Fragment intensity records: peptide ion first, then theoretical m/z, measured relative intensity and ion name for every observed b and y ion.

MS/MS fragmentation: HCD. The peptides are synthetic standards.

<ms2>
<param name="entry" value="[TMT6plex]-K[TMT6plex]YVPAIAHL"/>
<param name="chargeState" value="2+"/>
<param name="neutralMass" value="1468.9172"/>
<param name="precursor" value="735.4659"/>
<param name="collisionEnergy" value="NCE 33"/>
<mz_array>269.161 340.198 453.282 473.810 509.328 524.319 565.871 587.428 601.389 621.372 669.919 720.440 750.491 849.560 883.504 1017.650 1130.734 1201.771</mz_array>
<intensity_array>100 32 5 3 46 1 56 14 96 14 26 1 16 36 1 15 23 39</intensity_array>
<ann>"y2" "y3" "y4" "b4 2+" "b5 2+" "y5" "b6 2+" "b1" "b7 2+" "y6" "b8 2+" "y7" "b2" "b3" "y8" "b5" "b6" "b7"</ann>
</ms2>

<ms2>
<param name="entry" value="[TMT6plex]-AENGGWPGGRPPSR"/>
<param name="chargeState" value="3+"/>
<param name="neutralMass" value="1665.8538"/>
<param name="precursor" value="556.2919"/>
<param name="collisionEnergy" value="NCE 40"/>
<mz_array>175.119 228.632 262.151 301.207 335.193 359.204 412.230 430.250 456.257 505.270 533.781 544.293 562.291 601.314 606.310 619.313 658.336 669.379 683.834 703.362 726.401 746.878 823.453 844.415 1055.511 1123.576</mz_array>
<intensity_array>56 1 2 17 9 5 27 22 59 3 2 13 5 22 10 10 100 3 6 1 5 12 20 21 3 2</intensity_array>
<ann>"y1" "y4 2+" "y2" "b1" "y6 2+" "y3" "y8 2+" "b2" "y4" "y9 2+" "y10 2+" "b3" "y11 2+" "b4" "b10 2+" "y12 2+" "b5" "y6" "y13 2+" "b12 2+" "y7" "b13 2+" "y8" "b6" "b9" "y11"</ann>
</ms2>

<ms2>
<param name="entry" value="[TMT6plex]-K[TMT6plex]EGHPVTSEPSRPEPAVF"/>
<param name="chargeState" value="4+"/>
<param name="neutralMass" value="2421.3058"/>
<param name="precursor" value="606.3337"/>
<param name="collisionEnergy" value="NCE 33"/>
<mz_array>166.086 265.155 304.189 336.539 358.739 369.562 387.250 403.245 432.255 455.779 475.270 504.306 553.840 588.665 604.364 647.880 664.030 696.381 712.401 716.471 720.060 753.083 773.492 910.551 999.526 1079.586 1316.648</mz_array>
<intensity_array>58 10 2 2 3 5 3 3 2 69 3 5 16 4 4 2 26 9 10 2 100 30 1 5 6 5 2</intensity_array>
<ann>"y1" "y2" "b4 3+" "b5 3+" "b2 2+" "b6 3+" "b3 2+" "b7 3+" "b8 3+" "b4 2+" "b9 3+" "b5 2+" "b6 2+" "b12 3+" "b7 2+" "b8 2+" "b14 3+" "b15 3+" "b9 2+" "b2" "b16 3+" "b17 3+" "b3" "b4" "y9" "b16 2+" "y12"</ann>
</ms2>

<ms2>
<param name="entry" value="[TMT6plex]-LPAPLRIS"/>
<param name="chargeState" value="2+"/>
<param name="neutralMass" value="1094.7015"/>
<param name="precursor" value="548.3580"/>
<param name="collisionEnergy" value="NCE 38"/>
<mz_array>219.134 293.190 343.254 375.235 377.235 439.295 440.307 495.837 511.344 585.372 656.409 721.481 753.462</mz_array>
<intensity_array>4 2 70 2 2 47 8 5 44 11 4 8 100</intensity_array>
<ann>"y2" "y5 2+" "b1" "y3" "y7 2+" "b6 2+" "b2" "b7 2+" "b3" "y5" "y6" "b5" "y7"</ann>
</ms2>

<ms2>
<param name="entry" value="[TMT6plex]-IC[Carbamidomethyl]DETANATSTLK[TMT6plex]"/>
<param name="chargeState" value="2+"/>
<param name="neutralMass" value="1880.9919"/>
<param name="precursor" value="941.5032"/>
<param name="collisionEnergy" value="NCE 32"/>
<mz_array>343.254 376.276 489.360 503.285 590.407 618.312 677.440 747.354 778.487 848.402 849.524 963.567 1033.482 1104.519 1135.652 1205.567 1264.695 1292.599 1379.722 1393.647 1506.731 1539.752</mz_array>
<intensity_array>59 86 36 20 27 100 36 40 34 32 25 33 32 26 25 17 44 10 13 12 12 36</intensity_array>
<ann>"b1" "y1" "y2" "b2" "y3" "b3" "y4" "b4" "y5" "b5" "y6" "y7" "b7" "b8" "y9" "b9" "y10" "b10" "y11" "b11" "b12" "y12"</ann>
</ms2>

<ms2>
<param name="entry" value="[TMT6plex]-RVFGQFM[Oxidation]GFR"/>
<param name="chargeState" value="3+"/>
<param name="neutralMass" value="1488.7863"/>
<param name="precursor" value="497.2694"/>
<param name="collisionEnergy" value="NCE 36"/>
<mz_array>175.119 193.639 243.174 316.708 322.187 337.160 345.218 379.209 386.271 409.248 482.782 485.340 526.244 556.300 584.810 632.408 658.345 689.430 817.488 858.393 964.557 1005.461</mz_array>
<intensity_array>100 36 7 8 11 3 24 77 8 79 64 3 12 19 24 4 4 25 24 4 8 1</intensity_array>
<ann>"y1" "b1 2+" "b2 2+" "b3 2+" "y2" "y5 2+" "b4 2+" "y3" "b1" "b5 2+" "b6 2+" "b2" "y4" "b7 2+" "b8 2+" "b3" "b9 2+" "b4" "b5" "y7" "b6" "y8"</ann>
</ms2>

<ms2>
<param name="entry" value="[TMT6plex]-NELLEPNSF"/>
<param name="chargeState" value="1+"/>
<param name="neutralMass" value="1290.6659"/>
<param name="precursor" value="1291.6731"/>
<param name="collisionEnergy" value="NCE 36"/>
<mz_array>253.118 344.213 464.214 473.256 586.340 699.424 828.466 1039.562</mz_array>
<intensity_array>1 21 3 100 98 54 35 2</intensity_array>
<ann>"y2" "b1" "y4" "b2" "b3" "b4" "b5" "b7"</ann>
</ms2>

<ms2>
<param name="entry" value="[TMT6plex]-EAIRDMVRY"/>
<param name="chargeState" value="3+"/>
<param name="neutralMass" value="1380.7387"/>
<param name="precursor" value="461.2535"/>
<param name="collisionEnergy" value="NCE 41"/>
<mz_array>182.081 338.182 350.221 359.213 407.735 430.250 437.251 473.255 512.274 522.789 543.334 568.291 683.318 814.462 945.503</mz_array>
<intensity_array>8 6 8 59 75 100 12 20 8 15 27 31 23 3 2</intensity_array>
<ann>"y1" "y2" "b4 2+" "b1" "b5 2+" "b2" "y3" "b6 2+" "y8 2+" "b7 2+" "b3" "y4" "y5" "b5" "b6"</ann>
</ms2>

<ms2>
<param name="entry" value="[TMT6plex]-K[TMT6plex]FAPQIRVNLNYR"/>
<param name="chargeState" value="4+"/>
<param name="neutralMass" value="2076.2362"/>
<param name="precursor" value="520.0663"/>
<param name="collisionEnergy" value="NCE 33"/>
<mz_array>175.119 294.218 338.182 367.752 403.270 433.948 451.797 452.225 504.985 515.826 524.307 542.680 565.309 572.368 580.694 588.336 635.049 636.862 672.381 679.352 745.915 778.421 870.538</mz_array>
<intensity_array>39 18 6 14 63 21 4 9 20 100 4 19 25 15 56 4 28 33 11 19 23 19 11</intensity_array>
<ann>"y1" "b1 2+" "y2" "b2 2+" "b3 2+" "b7 3+" "b4 2+" "y3" "b9 3+" "b5 2+" "y8 2+" "b10 3+" "y4" "b6 2+" "b11 3+" "y9 2+" "b12 3+" "y10 2+" "y11 2+" "y5" "y12 2+" "y6" "b11 2+"</ann>
</ms2>

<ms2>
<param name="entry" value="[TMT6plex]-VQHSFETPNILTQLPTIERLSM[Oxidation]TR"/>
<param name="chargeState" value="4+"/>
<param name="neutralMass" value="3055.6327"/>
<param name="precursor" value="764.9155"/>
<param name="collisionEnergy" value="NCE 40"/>
<mz_array>175.119 212.105 276.167 297.682 329.239 341.198 390.213 407.220 414.732 457.297 479.253 510.234 529.777 561.800 594.356 610.327 623.318 635.325 666.869 681.388 691.867 730.898 779.419 781.422 828.457 837.964 894.506 951.527 957.499 1000.054 1050.578 1058.547 1122.594 1139.618 1188.633 1219.646 1269.642</mz_array>
<intensity_array>29 83 8 62 27 100 3 1 21 99 60 1 27 1 48 17 3 21 9 43 6 13 3 35 20 30 10 11 43 14 2 23 2 24 2 3 5</intensity_array>
<ann>"y1" "y3 2+" "y2" "b3 2+" "b1" "b4 2+" "y6 2+" "y10 3+" "b5 2+" "b2" "b6 2+" "y4" "b7 2+" "y9 2+" "b3" "y10 2+" "y5" "b9 2+" "y11 2+" "b4" "b10 2+" "y12 2+" "y6" "y13 2+" "b5" "y14 2+" "y15 2+" "y16 2+" "b6" "y17 2+" "y18 2+" "b7" "y9" "b18 2+" "y20 2+" "y10" "b9"</ann>
</ms2>

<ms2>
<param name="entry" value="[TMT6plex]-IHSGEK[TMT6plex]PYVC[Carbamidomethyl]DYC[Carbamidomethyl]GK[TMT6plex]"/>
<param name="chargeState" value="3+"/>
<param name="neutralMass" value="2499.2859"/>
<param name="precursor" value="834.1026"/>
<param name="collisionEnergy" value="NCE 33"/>
<mz_array>343.254 376.276 433.297 436.213 480.313 555.837 567.345 593.328 604.364 624.367 685.895 735.429 753.409 756.391 815.445 871.418 872.958 874.449 967.481 1010.997 1031.449 1079.527 1110.667 1130.517 1390.633</mz_array>
<intensity_array>100 16 40 3 42 69 16 31 12 7 35 34 20 73 6 14 57 28 11 22 35 28 7 15 18</intensity_array>
<ann>"b1" "y1" "y2" "y5 2+" "b2" "b6 2+" "b3" "y3" "b7 2+" "b4" "b8 2+" "b9 2+" "b5" "y4" "b10 2+" "y5" "b11 2+" "y10 2+" "y12 2+" "y13 2+" "y6" "y14 2+" "b6" "y7" "y9"</ann>
</ms2>

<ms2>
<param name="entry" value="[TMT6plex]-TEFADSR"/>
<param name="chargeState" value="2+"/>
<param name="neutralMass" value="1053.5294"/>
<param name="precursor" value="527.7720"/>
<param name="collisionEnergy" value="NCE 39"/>
<mz_array>175.119 262.151 331.218 377.178 460.260 595.283 607.329 678.366 724.326 793.393 880.425</mz_array>
<intensity_array>31 100 4 1 12 3 10 6 2 48 3</intensity_array>
<ann>"y1" "y2" "b1" "y3" "b2" "y5" "b3" "b4" "y6" "b5" "b6"</ann>
</ms2>